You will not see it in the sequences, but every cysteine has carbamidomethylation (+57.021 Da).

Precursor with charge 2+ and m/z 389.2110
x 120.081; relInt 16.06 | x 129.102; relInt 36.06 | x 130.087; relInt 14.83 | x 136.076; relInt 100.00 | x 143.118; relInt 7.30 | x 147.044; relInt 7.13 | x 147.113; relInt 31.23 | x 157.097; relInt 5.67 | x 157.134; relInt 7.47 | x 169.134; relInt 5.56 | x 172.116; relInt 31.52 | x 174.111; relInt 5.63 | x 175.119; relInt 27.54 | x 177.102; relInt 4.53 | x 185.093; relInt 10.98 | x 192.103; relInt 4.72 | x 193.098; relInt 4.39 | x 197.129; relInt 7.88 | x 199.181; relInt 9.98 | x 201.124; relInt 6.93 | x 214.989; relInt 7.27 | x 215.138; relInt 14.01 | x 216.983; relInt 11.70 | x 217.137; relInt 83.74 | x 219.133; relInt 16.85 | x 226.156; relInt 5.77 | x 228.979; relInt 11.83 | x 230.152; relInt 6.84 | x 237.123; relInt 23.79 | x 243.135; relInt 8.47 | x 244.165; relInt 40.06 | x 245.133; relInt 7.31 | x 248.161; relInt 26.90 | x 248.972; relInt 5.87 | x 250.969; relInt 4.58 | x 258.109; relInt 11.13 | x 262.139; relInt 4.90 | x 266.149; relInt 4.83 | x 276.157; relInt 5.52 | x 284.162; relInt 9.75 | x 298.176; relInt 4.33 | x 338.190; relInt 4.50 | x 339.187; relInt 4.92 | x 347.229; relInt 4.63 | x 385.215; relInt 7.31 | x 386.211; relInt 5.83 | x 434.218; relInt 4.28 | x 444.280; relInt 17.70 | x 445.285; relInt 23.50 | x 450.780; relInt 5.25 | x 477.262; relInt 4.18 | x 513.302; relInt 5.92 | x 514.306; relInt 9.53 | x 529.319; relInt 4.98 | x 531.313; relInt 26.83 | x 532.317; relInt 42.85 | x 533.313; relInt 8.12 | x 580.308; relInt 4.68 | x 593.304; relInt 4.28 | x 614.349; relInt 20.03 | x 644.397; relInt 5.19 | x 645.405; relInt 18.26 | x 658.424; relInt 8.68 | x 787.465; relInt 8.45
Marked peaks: 147.113 y1, 244.165 y2, 614.349 y6, 129.102 y1-H2O, 130.087 y1-NH3, 226.156 y2-H2O, 193.098 a2, 258.109 GEA internal, 136.076 imm(Y)
Peptide call: YGEALPK
Reliability: fairly confident
Competing matches: nothing close
Molecular formula: C36H56N8O11
Mass error: +0.8 ppm
Share of listed intensity explained: 29%
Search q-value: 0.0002
Stretches of unproven order: G2-L5
Likely co-fragmented peptide: MISPVTK, charge 2, m/z 388.22; its peaks: 245.133 b2, 248.161 y2, 347.229 y3, 444.280 y4, 531.313 y5, 644.397 y6

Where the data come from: Recorded for this sample: organism: Metallosphaera javensis; material: whole cells; treatment: none (host monoculture). The proteins were cleaved with trypsin. The peptide ions were fragmented by HCD; the mass spectrometer was Orbitrap Exploris 480.